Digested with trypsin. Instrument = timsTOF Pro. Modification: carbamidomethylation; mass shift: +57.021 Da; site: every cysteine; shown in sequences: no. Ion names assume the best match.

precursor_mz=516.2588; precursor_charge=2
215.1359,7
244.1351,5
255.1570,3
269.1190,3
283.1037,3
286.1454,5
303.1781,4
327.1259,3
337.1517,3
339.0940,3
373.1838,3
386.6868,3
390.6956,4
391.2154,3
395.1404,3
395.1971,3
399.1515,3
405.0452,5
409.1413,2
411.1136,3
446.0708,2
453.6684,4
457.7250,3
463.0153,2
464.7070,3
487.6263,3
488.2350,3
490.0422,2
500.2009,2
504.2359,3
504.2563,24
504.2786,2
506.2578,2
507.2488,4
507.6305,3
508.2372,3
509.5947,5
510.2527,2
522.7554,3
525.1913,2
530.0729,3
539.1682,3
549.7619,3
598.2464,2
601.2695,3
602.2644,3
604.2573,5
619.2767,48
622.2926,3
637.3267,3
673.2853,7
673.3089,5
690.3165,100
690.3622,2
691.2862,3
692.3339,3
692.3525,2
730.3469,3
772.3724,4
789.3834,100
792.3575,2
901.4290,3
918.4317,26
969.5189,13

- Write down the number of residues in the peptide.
  10 residues in total.

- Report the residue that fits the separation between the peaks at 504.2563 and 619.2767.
  The interval measures 115.0204 and matches aspartate (D), residue mass 115.0269.

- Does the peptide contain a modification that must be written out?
  No, none.

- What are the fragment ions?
  303.18  y3+ +GAR
504.26  y5+ +NS
619.28  y6+ +D
690.32  y7+ +A
789.38  y8+ +V
395.20  y8++
918.43  y9+ +E
373.18  y4-NH3+
601.27  y6-H2O+
602.26  y6-NH3+
673.29  y7-NH3+
337.15  y7-NH3++
772.37  y8-NH3+
386.69  y8-NH3++
510.25  b5-H2O+
215.14  a2+
507.25  parent-H2O++

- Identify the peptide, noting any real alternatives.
  LEVADNSGAR (99%)